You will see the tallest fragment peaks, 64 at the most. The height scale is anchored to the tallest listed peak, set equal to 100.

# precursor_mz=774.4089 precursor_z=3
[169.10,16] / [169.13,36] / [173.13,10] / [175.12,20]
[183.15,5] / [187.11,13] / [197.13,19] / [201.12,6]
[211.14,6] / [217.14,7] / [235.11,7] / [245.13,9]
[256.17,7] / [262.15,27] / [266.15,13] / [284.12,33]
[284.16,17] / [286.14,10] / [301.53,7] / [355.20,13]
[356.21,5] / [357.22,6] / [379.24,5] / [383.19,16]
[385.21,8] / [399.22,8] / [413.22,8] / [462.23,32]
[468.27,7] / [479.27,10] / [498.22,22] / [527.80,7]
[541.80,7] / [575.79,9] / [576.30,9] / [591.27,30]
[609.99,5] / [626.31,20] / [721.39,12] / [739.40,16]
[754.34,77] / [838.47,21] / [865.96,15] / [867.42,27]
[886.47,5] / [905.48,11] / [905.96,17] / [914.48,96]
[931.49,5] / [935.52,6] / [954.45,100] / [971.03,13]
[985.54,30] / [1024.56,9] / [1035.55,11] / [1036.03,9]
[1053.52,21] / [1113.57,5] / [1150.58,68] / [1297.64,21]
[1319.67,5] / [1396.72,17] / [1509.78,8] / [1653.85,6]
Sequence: SVPADVDKIVFPVSIYEAESR - 99%
Mods: none
Formula: C105H165N25O34
Precursor mass error: +4.2 ppm
Explained intensity: 66%
Bonds covered: 14 of 20
Source protein: TerD family protein (OGH68_10700, A0ABY6I829)
Location: 97-117
Taxon: Streptomyces peucetius
Observed mass: 2320.205 Da
Order not shown by the fragments: S1-V2, D5-I9, A18-E19
Labelled peaks:
[169.10,16] [b2-H2O] / [169.13,36] [internal VP-CO] / [173.13,10] [internal SI-CO] / [175.12,20] [y1]
[183.15,5] [?] / [187.11,13] [b2] / [197.13,19] [internal VP] / [201.12,6] [internal SI]
[211.14,6] [?] / [217.14,7] [internal FP-CO] / [235.11,7] [?] / [245.13,9] [internal FP]
[256.17,7] [a3] / [262.15,27] [y2] / [266.15,13] [b3-H2O] / [284.12,33] [internal PAD]
[284.16,17] [b3] / [286.14,10] [internal ADV] / [301.53,7] [?] / [355.20,13] [b4]
[356.21,5] [?] / [357.22,6] [internal DKI] / [379.24,5] [?] / [383.19,16] [internal VPAD]
[385.21,8] [?] / [399.22,8] [?] / [413.22,8] [?] / [462.23,32] [y4]
[468.27,7] [?] / [479.27,10] [?] / [498.22,22] [internal PADVD] / [527.80,7] [?]
[541.80,7] [?] / [575.79,9] [y10++] / [576.30,9] [y10++ iso1] / [591.27,30] [y5]
[609.99,5] [?] / [626.31,20] [internal PADVDK] / [721.39,12] [?] / [739.40,16] [?]
[754.34,77] [y6] / [838.47,21] [?] / [865.96,15] [?] / [867.42,27] [y7]
[886.47,5] [?] / [905.48,11] [?] / [905.96,17] [?] / [914.48,96] [?]
[931.49,5] [?] / [935.52,6] [?] / [954.45,100] [y8] / [971.03,13] [?]
[985.54,30] [?] / [1024.56,9] [b10] / [1035.55,11] [?] / [1036.03,9] [?]
[1053.52,21] [y9] / [1113.57,5] [?] / [1150.58,68] [y10] / [1297.64,21] [y11]
[1319.67,5] [?] / [1396.72,17] [y12] / [1509.78,8] [?] / [1653.85,6] [?]

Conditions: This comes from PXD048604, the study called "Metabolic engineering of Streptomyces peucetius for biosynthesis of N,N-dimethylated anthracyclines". Source organism: Streptomyces peucetius subsp. caesius. Cleavage enzyme: trypsin. MS/MS on Q Exactive HF, fragmentation by HCD.